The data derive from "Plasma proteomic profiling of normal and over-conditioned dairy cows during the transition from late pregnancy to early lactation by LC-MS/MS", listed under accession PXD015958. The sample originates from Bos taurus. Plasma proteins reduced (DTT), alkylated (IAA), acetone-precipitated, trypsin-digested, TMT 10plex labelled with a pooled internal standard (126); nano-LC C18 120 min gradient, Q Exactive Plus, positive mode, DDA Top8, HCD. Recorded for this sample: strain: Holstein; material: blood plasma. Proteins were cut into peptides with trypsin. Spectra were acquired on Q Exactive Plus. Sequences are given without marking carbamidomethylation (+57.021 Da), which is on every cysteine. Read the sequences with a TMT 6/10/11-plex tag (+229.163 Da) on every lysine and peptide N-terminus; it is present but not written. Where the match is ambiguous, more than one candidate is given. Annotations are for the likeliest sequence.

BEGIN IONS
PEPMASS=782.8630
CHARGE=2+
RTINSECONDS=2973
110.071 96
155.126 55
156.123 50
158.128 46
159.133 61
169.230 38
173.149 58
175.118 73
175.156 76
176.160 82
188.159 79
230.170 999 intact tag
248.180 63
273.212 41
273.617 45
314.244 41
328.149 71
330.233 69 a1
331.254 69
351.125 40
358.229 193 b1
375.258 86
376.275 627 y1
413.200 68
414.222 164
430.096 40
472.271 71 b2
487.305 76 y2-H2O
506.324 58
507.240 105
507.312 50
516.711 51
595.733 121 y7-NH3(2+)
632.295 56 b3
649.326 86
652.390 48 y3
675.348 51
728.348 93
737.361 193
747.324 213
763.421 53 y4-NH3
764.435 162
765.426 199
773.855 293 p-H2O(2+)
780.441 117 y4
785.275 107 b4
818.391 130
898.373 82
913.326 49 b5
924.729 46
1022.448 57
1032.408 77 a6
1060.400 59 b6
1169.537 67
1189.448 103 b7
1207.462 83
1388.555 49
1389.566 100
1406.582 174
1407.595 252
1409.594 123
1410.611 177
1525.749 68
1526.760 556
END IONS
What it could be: {"QNCDQFEK + a calcium ion in place of two protons (+37.947 Da) (site open)": "90%"}
Organism: Bos taurus | Measured neutral mass: 1563.711 Da